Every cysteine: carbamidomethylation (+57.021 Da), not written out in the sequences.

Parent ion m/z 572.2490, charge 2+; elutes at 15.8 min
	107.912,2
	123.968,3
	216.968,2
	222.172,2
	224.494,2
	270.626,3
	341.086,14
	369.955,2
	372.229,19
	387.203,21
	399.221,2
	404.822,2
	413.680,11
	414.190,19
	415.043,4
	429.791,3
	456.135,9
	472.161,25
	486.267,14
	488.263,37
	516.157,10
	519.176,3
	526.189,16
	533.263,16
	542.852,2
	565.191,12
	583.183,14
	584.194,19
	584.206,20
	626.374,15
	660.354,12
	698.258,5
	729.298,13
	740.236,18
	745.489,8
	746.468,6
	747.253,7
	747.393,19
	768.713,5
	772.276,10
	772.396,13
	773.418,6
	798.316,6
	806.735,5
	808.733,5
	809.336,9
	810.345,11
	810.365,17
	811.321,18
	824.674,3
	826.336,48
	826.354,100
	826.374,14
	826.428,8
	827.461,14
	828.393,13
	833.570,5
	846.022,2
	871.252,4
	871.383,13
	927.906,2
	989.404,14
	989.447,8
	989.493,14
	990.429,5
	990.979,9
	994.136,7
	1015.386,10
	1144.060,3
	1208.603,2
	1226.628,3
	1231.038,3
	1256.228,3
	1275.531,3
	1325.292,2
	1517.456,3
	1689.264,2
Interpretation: GPYPY(ph)NQPK
Est. probability: 99%
PTMs: phosphorylation on Y5; Formula: C50H71N12O17P; Monoisotopic mass: 1142.4798 Da; Share of listed intensity explained: 23%; Bond coverage: 5 of 8; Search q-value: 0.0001; Precursor neutral mass: 1142.483 Da
Peaks accounted for: 372.229 y3, 413.680 y6²⁺, 486.267 y4, 729.298 y5, 772.276 b6, 809.336 y6-NH3, 826.354 y6, 989.404 y7

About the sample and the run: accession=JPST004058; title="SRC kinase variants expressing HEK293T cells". Sampled organism(s): Homo sapiens. Experimental condition: strain: HEK293T; material: cell lysate; extract: TiO2 phosphopeptide enrichment. Protease: trypsin.